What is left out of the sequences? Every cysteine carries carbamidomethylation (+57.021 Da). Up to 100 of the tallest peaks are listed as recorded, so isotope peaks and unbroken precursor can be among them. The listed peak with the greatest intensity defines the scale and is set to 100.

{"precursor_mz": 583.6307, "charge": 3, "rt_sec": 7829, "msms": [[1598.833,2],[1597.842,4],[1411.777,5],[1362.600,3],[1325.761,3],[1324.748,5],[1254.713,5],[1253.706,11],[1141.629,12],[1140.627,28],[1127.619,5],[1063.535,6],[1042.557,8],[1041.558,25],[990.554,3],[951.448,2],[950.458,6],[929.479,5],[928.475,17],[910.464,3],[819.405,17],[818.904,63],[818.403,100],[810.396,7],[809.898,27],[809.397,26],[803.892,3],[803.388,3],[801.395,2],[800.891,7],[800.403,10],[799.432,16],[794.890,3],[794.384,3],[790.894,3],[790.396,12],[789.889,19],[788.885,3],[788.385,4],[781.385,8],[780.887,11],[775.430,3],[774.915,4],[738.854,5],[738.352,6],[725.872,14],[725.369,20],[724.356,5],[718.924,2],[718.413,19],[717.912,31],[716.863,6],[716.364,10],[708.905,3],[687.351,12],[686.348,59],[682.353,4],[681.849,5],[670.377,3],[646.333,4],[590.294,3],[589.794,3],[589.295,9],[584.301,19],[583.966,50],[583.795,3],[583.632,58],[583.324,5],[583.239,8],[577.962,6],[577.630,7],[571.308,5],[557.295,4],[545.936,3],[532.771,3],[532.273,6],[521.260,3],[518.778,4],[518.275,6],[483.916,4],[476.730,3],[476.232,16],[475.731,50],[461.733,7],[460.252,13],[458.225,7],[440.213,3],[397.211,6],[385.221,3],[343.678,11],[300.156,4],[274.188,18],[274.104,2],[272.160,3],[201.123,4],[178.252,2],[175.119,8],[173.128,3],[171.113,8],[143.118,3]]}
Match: LGESAIVIELPEGEVR and a calcium ion in place of two protons (+37.947 Da), position not fixed by the fragments
Assignment confidence: fairly confident
Organism: Caenorhabditis elegans
Peak assignments: y15^2 at 818.403; y15^2+i at 818.904; y6 at 686.348; prec^3 at 583.632; prec^3+i at 583.966; y15-H2O^2+i at 809.898; y15-H2O^2 at 809.397; y13^2 at 725.369; y14^2 at 789.889; prec^3+2i at 584.301; y2 at 274.188; y15^2+2i at 819.405; y7 at 799.432; y13^2+i at 725.872; y4 at 460.252; y6+i at 687.351; y14^2+i at 790.396; y6^2 at 343.678; y14-H2O^2 at 780.887; y13-H2O^2 at 716.364; y5 at 589.295; b2 at 171.113; y14-H2O^2+i at 781.385; y1 at 175.119; b5 at 458.225; prec-H2O^3 at 577.630; y15-H2O^2+2i at 810.396; prec-H2O^3+i at 577.962; int(LPEG) at 397.211; b9 at 950.458; y13-H2O^2+i at 716.863; b10 at 1063.535; b6 at 571.308; y12^2 at 681.849; y11^2 at 646.333; y13^3 at 483.916; b3 at 300.156; y12^2+i at 682.353; y15^3 at 545.936; b7 at 670.377; a3 at 272.160; b5-H2O at 440.213; y14^2+2i at 790.894; a2 at 143.118; y5+i at 590.294; y3-H2O at 385.221; int(GES) at 274.104

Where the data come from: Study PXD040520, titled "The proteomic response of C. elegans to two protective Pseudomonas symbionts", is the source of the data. The sample is from Caenorhabditis elegans. The sample: material: whole body; genotype: wild type; treatment: Pseudomonas lurida MYb11; time: 12 h post L4 (young adult); medium: peptone-free medium plates. Proteolysis: trypsin. Spectra from Orbitrap Fusion Lumos, fragmentation method HCD.